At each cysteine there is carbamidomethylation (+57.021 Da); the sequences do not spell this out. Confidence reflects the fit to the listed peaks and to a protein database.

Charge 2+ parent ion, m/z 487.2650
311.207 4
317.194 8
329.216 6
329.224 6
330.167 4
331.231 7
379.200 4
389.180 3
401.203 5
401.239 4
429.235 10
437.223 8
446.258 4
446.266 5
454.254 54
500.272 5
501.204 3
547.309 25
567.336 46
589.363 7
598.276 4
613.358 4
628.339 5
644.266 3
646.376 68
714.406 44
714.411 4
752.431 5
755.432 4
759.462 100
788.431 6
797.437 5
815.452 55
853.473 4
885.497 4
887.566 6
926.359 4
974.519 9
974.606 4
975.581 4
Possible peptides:
* SATFLHAAR - 99%
PTMs: none | Chemical formula: C43H68N14O12 | Mass error: +1.4 ppm | Matched intensity: 40% | Observed mass: 972.515 Da
Explained peaks:
311.207 4 unknown
317.194 8 y(3)+
329.216 6 unknown
329.224 6 unknown
330.167 4 unknown
331.231 7 unknown
379.200 4 unknown
389.180 3 b(4)-H2O+
401.203 5 unknown
401.239 4 unknown
429.235 10 unknown
437.223 8 y(4)-NH3+
446.258 4 unknown
446.266 5 unknown
454.254 54 y(4)+
500.272 5 unknown
501.204 3 unknown
547.309 25 unknown
567.336 46 y(5)+
589.363 7 unknown
598.276 4 unknown
613.358 4 unknown
628.339 5 unknown
644.266 3 unknown
646.376 68 unknown
714.406 44 y(6)+
714.411 4 unknown
752.431 5 unknown
755.432 4 unknown
759.462 100 unknown
788.431 6 unknown
797.437 5 y(7)-H2O+
815.452 55 y(7)+
853.473 4 unknown
885.497 4 unknown
887.566 6 unknown
926.359 4 unknown
974.519 9 unknown
974.606 4 unknown
975.581 4 unknown

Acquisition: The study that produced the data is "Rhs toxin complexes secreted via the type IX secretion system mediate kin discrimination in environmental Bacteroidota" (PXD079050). The sample was obtained from Chryseobacterium nematophagum. Conditions of this sample: material: culture supernatant (secreted proteins); time: overnight culture; extract: TCA precipitation. Proteins were cut into peptides with trypsin. Run on timsTOF HT.